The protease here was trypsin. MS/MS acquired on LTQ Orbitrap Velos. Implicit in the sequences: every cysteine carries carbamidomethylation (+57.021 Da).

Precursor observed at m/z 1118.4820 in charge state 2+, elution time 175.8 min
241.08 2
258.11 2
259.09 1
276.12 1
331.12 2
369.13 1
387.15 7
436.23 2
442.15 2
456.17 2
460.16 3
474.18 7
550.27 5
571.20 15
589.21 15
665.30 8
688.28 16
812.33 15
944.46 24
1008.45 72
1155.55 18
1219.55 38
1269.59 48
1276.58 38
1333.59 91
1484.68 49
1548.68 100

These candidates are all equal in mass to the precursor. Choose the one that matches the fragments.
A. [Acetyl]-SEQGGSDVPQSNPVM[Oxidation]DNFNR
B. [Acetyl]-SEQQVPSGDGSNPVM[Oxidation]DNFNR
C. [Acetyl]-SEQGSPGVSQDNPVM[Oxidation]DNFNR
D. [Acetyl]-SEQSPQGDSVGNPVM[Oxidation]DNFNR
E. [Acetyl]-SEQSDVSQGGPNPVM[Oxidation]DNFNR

Option E: [Acetyl]-SEQSDVSQGGPNPVM[Oxidation]DNFNR. The b and y ion matches total 7 for A, 7 for B, 7 for C, 8 for D and 14 for E.

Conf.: 99%
Labelled peaks: 241.08 b2-H2O+, 258.11 internal EQ, 259.09 b2+, 331.12 internal QSD, 369.13 b3-H2O+, 387.15 b3+, 436.23 y3+, 456.17 b4-H2O+, 460.16 internal EQSD, 474.18 b4+, 550.27 y4+, 571.20 b5-H2O+, 589.21 b5+, 665.30 y5+, 688.28 b6+, 812.33 y6+, 944.46 y8-CH4SO+, 1008.45 y8+, 1155.55 y10-CH4SO+, 1219.55 y10+, 1269.59 y12-CH4SO+, 1276.58 y11+, 1333.59 y12+, 1484.68 y14-CH4SO+, 1548.68 y14+